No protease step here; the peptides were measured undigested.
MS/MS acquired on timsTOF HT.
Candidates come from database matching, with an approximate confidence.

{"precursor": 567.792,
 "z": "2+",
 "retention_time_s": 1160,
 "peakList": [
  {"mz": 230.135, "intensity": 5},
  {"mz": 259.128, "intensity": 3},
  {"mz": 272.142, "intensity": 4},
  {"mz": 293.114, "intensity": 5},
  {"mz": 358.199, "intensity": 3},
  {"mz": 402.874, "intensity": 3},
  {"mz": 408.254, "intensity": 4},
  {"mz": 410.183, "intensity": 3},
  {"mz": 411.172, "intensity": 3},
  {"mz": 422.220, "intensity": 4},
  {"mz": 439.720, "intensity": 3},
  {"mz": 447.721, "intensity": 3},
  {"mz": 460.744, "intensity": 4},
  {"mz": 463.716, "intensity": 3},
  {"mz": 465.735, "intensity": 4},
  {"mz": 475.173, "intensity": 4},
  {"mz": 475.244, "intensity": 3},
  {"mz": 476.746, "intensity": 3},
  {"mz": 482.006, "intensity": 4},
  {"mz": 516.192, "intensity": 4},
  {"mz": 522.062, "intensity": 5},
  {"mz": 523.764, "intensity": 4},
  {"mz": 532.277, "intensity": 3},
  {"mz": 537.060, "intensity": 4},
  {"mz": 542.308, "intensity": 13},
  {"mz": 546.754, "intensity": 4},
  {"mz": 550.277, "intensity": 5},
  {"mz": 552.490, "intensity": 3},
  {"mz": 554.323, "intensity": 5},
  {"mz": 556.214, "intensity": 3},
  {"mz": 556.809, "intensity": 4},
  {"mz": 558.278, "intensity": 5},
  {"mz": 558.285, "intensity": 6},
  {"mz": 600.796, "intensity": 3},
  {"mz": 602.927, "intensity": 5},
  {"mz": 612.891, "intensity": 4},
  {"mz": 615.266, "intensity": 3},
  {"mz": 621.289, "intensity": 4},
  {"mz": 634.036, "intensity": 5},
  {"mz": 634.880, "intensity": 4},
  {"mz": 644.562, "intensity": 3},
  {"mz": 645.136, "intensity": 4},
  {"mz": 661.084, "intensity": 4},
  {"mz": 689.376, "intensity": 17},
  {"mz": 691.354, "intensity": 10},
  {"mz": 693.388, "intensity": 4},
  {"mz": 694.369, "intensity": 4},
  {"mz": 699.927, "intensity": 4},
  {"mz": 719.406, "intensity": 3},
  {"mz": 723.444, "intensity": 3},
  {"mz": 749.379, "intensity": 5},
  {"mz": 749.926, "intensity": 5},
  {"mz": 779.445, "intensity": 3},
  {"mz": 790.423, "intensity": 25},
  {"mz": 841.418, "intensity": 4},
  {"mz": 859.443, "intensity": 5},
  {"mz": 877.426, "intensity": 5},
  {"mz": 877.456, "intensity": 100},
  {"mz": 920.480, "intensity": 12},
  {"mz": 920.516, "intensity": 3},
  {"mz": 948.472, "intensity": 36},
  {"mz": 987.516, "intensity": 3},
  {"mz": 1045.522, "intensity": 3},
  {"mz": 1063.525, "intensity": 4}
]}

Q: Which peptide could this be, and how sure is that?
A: AWSTFRQAPA, secure, 99%

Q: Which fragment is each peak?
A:
465.74,b8-H2O 2+
523.76,y9-NH3 2+
532.28,y9 2+
542.31,y5
689.38,y6
749.38,b6
790.42,y7
859.44,y8-H2O
877.43,b7
877.46,y8
920.48,a8
948.47,b8
1045.52,b9
1063.53,y9

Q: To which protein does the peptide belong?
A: Protein flightless-1 homolog (Flii, Q9JJ28), residues 1262 to 1271.

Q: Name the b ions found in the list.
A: b6, b7, b8 and b9.